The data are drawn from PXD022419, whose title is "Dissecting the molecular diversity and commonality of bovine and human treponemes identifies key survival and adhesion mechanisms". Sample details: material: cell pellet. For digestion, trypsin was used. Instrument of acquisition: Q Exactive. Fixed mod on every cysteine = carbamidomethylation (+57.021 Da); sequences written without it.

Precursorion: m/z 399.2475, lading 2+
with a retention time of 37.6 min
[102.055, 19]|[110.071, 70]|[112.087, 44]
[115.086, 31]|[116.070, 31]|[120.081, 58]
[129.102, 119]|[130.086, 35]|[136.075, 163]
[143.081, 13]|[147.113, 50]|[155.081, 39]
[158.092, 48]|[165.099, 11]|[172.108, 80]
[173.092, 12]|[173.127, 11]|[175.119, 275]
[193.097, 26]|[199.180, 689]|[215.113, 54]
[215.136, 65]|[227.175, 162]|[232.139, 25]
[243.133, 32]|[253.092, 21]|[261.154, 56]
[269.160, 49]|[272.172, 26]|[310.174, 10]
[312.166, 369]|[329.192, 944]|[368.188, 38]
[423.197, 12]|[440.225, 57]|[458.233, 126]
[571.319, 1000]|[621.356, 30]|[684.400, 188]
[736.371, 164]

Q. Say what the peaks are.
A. {"571.32": "y5+", "329.19": "y3+", "199.18": "a2+", "312.17": "y3-NH3+", "175.12": "y1+", "684.40": "y6+", "227.18": "b2+", "458.23": "y4+", "215.14": "internal-LE-CO", "440.23": "y4-H2O+", "215.11": "y2-NH3+", "158.09": "y1-NH3+", "112.09": "imm R-NH3", "155.08": "internal-PG", "243.13": "internal-LE", "232.14": "y2+", "102.06": "imm E"}

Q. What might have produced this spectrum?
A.
#1 IILEPGR: almost certain

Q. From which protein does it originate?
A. ornithine decarboxylase (FUT82_06610, A0A0B7GQF9, Treponema phagedenis), residues 259 to 265; it is shared, with other genes numbering 5.

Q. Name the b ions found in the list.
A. b2.

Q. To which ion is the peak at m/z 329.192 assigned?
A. The ion observed at m/z 329.192 is y3+. It represents the last 3 residues (PGR), charge 1+.